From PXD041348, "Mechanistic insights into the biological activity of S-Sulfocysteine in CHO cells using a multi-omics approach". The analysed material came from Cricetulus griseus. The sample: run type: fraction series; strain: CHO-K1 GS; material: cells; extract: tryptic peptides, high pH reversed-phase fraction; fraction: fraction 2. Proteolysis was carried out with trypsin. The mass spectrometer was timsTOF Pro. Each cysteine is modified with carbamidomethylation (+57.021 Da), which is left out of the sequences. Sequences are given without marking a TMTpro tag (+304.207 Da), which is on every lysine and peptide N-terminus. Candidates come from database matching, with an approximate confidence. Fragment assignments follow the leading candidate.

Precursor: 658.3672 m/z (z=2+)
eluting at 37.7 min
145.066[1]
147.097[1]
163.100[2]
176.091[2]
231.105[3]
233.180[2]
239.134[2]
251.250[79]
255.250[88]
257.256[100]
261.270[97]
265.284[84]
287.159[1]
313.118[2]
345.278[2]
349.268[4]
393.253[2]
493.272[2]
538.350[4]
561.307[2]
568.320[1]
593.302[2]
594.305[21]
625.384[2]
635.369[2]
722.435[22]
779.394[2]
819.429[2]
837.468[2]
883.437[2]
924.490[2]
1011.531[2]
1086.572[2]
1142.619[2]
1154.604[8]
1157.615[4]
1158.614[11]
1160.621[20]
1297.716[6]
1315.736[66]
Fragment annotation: 538.350 = y2, 594.305 = b3, 625.384 = y3, 722.435 = y4, 837.468 = y5, 924.490 = y6, 1315.736 = prec
Assignment: SSDPSSK
Estimated confidence: 90%
Mods: only the fixed ones
Elemental formula: C43[13C]14H96N10[15N]4O20
Calculated monoisotopic mass: 1314.7276 Da
Share of listed intensity explained: 18%
Bond coverage: 5 of 6
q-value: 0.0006